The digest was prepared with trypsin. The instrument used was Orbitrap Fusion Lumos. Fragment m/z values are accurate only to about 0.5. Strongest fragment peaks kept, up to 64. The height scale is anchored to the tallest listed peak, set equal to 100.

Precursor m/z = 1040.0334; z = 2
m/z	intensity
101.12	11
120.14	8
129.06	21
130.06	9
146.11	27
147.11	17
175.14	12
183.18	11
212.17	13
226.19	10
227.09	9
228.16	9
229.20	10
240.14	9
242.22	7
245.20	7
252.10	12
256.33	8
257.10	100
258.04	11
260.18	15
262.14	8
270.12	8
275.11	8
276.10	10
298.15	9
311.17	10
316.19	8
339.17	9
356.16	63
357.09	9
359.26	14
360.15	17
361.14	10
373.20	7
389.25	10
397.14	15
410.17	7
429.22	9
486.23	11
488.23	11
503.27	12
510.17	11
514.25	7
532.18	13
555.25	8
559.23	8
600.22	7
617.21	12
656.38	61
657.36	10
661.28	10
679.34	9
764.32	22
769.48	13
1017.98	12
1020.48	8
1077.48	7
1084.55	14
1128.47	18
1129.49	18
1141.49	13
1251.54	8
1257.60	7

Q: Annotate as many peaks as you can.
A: [(101.12, "a1"), (120.14, "immonium F"), (129.06, "b1"), (147.11, "y1"), (229.20, "a2"), (240.14, "b2-NH3"), (242.22, "y2-H2O"), (257.10, "b2"), (260.18, "y2"), (339.17, "b3-NH3"), (356.16, "b3"), (357.09, "b3 M+1"), (359.26, "y3"), (486.23, "b4-NH3"), (488.23, "y4"), (503.27, "b4"), (559.23, "y5"), (600.22, "b5-NH3"), (617.21, "b5"), (656.38, "y6"), (657.36, "y6 M+1"), (764.32, "b6"), (769.48, "y7"), (1084.55, "y10"), (1141.49, "y11")]

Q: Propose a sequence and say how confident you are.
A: (+57.02)-AQVFNFSSGPAM(+15.99)LPAEVLK [90%]

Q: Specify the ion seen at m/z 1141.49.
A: That's y11 at m/z 1141.49, in other words the last 11 residues (GPAMLPAEVLK), charge 1+.

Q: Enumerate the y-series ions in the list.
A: y1, y2, y3, y4, y5, y6, y7, y10 and y11.

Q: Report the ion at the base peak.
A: The annotation at m/z 257.10 is b2, which stands for the first 2 residues (AQ), charge 1+.

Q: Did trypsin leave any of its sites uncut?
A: None present.